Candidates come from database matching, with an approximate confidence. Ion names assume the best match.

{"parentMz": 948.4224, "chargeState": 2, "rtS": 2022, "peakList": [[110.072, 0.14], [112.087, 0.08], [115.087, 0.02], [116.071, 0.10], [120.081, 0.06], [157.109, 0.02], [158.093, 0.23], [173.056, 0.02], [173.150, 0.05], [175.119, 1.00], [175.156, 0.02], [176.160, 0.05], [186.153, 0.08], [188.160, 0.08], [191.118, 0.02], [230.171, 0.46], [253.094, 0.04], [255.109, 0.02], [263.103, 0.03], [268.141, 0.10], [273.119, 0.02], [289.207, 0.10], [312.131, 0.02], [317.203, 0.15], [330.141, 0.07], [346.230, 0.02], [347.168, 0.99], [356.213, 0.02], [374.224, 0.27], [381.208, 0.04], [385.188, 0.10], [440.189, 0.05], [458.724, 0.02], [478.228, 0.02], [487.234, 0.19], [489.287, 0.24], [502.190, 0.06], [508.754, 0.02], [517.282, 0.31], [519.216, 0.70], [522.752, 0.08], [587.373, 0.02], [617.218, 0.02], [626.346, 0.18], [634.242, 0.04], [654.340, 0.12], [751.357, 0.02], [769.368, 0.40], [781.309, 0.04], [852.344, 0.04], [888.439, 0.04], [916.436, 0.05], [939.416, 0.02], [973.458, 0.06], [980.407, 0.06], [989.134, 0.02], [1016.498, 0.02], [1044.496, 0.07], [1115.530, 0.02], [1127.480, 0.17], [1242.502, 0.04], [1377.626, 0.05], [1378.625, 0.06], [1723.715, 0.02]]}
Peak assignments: 175.12 (y1), 347.17 (y3), 519.22 (y5), 230.17 (tag ion), 769.37 (b5), 517.28 (b3), 374.22 (b2), 489.29 (a3), 158.09 (y1-NH3), 626.35 (a4), 1127.48 (y11), 317.20 (b1), 110.07 (immonium H), 654.34 (b4), 289.21 (a1), 112.09 (immonium R-NH3), 522.75 (b8^2), 330.14 (y3-NH3), 1044.50 (b8), 980.41 (y10), 120.08 (immonium F), 973.46 (b7), 1378.63 (b11 M+1), 502.19 (y5-NH3), 1377.63 (b11), 916.44 (b6), 1242.50 (y12), 781.31 (y7), 888.44 (a6), 852.34 (y8), 634.24 (y6), 253.09 (internal HD), 263.10 (internal DF), 939.42 (parent-H2O^2), 1016.50 (a8), 346.23 (a2), 173.06 (internal DG), 617.22 (y6-NH3), 273.12 (y2-NH3), 751.36 (b5-H2O), 356.21 (b2-H2O), 157.11 (y1-H2O), 1115.53 (b9)
Best hit: [TMT6plex]-SGE[Methyl]HDFGAAFDGDGDR (probable, 90%)
PTMs: a TMT 6/10/11-plex tag on the N-terminus and methylation on E3
Formula: C77[13C]4H115N22[15N]O30
Cleavages seen: 13 of 15
Protein: Phosphoglucomutase-1 (Pgm1, Q9D0F9)
Residues: 278-293
Protein's organism: Mus musculus
Precursor neutral mass: 1894.830 Da

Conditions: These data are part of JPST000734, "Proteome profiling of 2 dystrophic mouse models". Organism of origin: Mus musculus. Conditions of this sample: strain: C57BL/6 background; material: tibialis anterior muscle; health: mixed: healthy and Duchenne muscular dystrophy models; time: 80 weeks of age; multiplexed genotypes: wild type, mdx, mdx52 (3 mice each); fraction: IEF fraction 24. Peptides were produced with trypsin as the protease. The instrument was Q Exactive, and the fragmentation method was HCD.